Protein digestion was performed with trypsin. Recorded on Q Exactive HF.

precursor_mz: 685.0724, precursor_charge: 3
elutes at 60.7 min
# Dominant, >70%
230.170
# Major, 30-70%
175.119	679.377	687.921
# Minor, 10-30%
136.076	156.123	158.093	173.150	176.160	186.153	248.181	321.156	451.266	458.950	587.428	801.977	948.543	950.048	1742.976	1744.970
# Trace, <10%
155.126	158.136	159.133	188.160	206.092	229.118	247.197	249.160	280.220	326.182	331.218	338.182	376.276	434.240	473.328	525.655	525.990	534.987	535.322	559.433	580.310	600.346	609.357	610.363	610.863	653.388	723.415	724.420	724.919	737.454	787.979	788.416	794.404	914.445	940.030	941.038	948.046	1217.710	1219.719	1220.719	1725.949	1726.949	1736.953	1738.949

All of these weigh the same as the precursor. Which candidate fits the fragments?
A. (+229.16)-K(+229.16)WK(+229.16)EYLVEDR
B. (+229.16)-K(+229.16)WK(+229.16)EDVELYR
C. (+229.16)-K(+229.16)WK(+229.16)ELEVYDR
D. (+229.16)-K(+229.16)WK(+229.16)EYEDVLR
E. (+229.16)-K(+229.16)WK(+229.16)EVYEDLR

Result: B, (+229.16)-K(+229.16)WK(+229.16)EDVELYR. Matched b and y ions per candidate: 3 for A, 10 for B, 3 for C, 3 for D and 3 for E.

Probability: 99%
Annotated peaks: intact tag = 230.170 | y1 = 175.119 | y5 = 679.377 | b5^2+ = 687.921 | immonium Y = 136.076 | y3 = 451.266 | b7^2+ = 801.977 | b1 = 587.428 | y1-17 = 158.093 | y2-17 = 321.156 | y6 = 794.404 | y2 = 338.182 | y4 = 580.310 | a1 = 559.433 | y3-17 = 434.240 | b6^2+ = 737.454 | internal-WK(+229.16)ED = 788.416